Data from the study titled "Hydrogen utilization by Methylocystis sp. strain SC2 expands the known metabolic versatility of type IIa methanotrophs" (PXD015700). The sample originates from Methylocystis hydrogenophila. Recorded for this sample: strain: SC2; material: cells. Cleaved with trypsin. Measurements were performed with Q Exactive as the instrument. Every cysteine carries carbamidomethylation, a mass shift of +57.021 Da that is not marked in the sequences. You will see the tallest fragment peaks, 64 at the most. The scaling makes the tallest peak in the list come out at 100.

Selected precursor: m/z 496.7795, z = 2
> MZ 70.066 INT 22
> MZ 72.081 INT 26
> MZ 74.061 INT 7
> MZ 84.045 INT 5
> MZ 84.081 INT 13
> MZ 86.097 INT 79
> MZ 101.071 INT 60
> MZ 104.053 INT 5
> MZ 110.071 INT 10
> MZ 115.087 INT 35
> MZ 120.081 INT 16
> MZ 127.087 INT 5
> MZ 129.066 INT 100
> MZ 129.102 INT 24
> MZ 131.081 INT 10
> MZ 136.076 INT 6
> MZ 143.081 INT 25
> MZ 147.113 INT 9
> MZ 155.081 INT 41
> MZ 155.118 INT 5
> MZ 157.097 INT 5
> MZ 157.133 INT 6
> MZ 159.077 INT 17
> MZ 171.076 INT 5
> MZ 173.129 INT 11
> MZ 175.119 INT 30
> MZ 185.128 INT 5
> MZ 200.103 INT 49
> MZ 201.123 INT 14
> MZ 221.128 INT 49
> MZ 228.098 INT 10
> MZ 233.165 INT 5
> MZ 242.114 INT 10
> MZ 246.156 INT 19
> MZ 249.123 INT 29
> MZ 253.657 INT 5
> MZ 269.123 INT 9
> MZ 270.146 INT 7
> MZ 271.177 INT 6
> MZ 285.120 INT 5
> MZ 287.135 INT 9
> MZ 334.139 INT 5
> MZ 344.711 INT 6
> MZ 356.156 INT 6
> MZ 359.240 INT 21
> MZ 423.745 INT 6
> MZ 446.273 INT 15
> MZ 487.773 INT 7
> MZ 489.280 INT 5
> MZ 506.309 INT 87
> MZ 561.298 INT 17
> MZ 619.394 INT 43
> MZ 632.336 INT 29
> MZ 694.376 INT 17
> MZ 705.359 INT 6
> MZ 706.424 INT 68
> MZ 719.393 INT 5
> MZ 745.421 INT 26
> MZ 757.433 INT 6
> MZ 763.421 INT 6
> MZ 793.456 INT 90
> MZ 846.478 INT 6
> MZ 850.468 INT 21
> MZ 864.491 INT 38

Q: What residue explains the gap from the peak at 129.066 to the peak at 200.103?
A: The difference is 71.037, which corresponds to alanine (A), residue mass 71.037.

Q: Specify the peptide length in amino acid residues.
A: Its length is 10 residues.

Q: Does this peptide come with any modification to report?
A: No, none.

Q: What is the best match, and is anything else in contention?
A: GAASSIFLAR 0.99

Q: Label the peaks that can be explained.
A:
mz,ion
129.066,b(2)
793.456,y(7)
506.309,y(4)
86.097,imm L/I
706.424,y(6)
101.071,a(2)
200.103,b(3)
619.394,y(5)
864.491,y(8)
115.087,AA-CO internal
175.119,y(1)
143.081,AA internal
359.240,y(3)
246.156,y(2)
159.077,AS internal
120.081,imm F
201.123,SI internal
173.129,SI-CO internal
131.081,AS-CO internal
287.135,b(4)
269.123,b(4)-H2O
487.773,prec-H2O²⁺
356.156,b(5)-H2O
344.711,y(6)-H2O²⁺
846.478,y(8)-H2O
157.133,LA-CO internal
423.745,y(8)-H2O²⁺
489.280,y(4)-NH3
185.128,LA internal

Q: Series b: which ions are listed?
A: b2, b3 and b4.